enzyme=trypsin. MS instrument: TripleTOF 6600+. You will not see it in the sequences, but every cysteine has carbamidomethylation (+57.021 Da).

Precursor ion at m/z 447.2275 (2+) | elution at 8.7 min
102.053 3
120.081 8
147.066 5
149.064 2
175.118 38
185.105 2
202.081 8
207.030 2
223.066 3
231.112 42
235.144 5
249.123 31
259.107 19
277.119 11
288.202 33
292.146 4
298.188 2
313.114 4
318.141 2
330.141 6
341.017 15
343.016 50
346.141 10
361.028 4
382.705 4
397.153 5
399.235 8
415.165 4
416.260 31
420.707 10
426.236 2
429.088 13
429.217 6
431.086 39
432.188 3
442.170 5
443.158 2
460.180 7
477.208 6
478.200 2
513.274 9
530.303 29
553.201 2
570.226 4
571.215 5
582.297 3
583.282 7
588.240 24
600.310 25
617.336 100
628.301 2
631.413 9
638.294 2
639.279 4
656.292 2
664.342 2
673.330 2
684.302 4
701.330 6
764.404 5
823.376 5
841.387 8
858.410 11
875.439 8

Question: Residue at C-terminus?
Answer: Arginine, written R.

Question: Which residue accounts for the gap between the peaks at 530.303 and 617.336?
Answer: With a residue mass of 87.032, serine (S) matches the gap of 87.033.

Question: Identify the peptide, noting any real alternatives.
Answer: EFSNQIR
How sure: firm
Other possibilities: none

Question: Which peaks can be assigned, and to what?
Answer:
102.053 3 a1
120.081 8 imm. F
147.066 5 none
149.064 2 none
175.118 38 y1
185.105 2 none
202.081 8 internal SN
207.030 2 none
223.066 3 none
231.112 42 none
235.144 5 none
249.123 31 a2
259.107 19 b2-H2O
277.119 11 b2
288.202 33 y2
292.146 4 none
298.188 2 none
313.114 4 none
318.141 2 none
330.141 6 internal SNQ
341.017 15 none
343.016 50 none
346.141 10 b3-H2O
361.028 4 none
382.705 4 y6++
397.153 5 none
399.235 8 y3-NH3
415.165 4 none
416.260 31 y3
420.707 10 none
426.236 2 none
429.088 13 none
429.217 6 none
431.086 39 none
432.188 3 none
442.170 5 none
443.158 2 none
460.180 7 b4-H2O
477.208 6 internal FSNQ
478.200 2 none
513.274 9 y4-NH3
530.303 29 y4
553.201 2 none
570.226 4 none
571.215 5 none
582.297 3 none
583.282 7 none
588.240 24 b5-H2O
600.310 25 y5-NH3
617.336 100 y5
628.301 2 none
631.413 9 none
638.294 2 none
639.279 4 none
656.292 2 none
664.342 2 none
673.330 2 none
684.302 4 none
701.330 6 b6-H2O
764.404 5 y6
823.376 5 none
841.387 8 none
858.410 11 none
875.439 8 none

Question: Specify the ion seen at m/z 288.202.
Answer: m/z 288.202 is labelled y2, which refers to the last 2 residues (IR), charge 1+.

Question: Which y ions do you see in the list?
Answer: y1, y2, y3, y4, y5 and y6.

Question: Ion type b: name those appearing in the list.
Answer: b2.

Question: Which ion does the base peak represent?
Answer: m/z 617.336 is labelled y5, which refers to the last 5 residues (SNQIR), charge 1+.